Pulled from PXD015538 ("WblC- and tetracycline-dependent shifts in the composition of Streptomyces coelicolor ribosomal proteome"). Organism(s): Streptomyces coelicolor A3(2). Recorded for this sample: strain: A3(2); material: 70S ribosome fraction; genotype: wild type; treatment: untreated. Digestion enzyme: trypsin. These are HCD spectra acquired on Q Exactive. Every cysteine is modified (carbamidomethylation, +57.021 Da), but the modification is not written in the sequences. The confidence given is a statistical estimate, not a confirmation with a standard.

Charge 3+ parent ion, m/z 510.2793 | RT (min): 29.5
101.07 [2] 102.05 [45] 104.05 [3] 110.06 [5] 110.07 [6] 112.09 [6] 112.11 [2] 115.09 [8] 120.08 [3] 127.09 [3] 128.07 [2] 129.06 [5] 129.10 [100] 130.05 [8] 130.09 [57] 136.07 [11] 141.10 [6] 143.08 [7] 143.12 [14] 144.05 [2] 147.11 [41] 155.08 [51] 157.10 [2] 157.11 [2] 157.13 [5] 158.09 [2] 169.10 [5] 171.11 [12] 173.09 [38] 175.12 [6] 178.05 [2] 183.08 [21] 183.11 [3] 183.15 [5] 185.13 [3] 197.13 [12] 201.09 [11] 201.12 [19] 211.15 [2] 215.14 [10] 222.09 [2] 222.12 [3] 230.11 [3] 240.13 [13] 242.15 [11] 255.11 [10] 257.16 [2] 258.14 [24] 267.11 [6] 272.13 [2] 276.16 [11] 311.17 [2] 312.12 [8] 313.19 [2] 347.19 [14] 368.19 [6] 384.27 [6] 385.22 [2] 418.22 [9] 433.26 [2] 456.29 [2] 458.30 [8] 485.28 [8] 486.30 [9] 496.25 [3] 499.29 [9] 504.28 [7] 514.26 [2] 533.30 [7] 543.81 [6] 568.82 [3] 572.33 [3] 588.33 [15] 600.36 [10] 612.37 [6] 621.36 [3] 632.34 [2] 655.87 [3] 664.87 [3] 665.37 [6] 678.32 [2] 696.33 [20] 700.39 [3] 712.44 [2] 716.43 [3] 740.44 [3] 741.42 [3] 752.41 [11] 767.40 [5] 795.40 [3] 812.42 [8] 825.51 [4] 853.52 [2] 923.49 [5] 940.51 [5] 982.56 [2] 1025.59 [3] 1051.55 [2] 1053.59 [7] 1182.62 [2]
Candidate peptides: {"EAELDRVKGLAAEK": "high"}
Mods: none; Elemental formula: C65H113N19O23; Intensity explained: 62%; Backbone bonds with an ion: 11 of 13; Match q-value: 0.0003; From protein: Polyribonucleotide nucleotidyltransferase (pnp, Q8CJQ6); Residues: 292-305; Organism: Streptomyces coelicolor; Order taken from the database: R6-V7, G9-L10
Matched peaks: {"147.11": "y1", "276.16": "y2", "347.19": "y3", "418.22": "y4", "588.33": "y6", "716.43": "y7", "486.30": "y9++", "543.81": "y10++", "600.36": "y11++", "664.87": "y12++", "700.39": "y13++", "201.09": "b2", "1182.62": "b11", "129.10": "y1-H2O", "130.09": "y1-NH3", "258.14": "y2-H2O", "257.16": "y5-H2O++", "655.87": "y12-H2O++", "183.08": "b2-H2O", "312.12": "b3-H2O", "696.33": "b6-H2O", "795.40": "b7-H2O", "923.49": "b8-H2O", "102.05": "a1", "173.09": "a2", "504.28": "prec-H2O+++", "115.09": "internal AA-CO", "143.08": "internal AA", "143.12": "internal GL-CO", "157.13": "internal LA-CO", "171.11": "internal GL", "185.13": "internal LA", "242.15": "internal GLA", "272.13": "internal DR", "313.19": "internal GLAA", "384.27": "internal RVK", "385.22": "internal LDR", "499.29": "internal DRVK", "514.26": "internal ELDR", "112.09": "R-NH3 immonium"}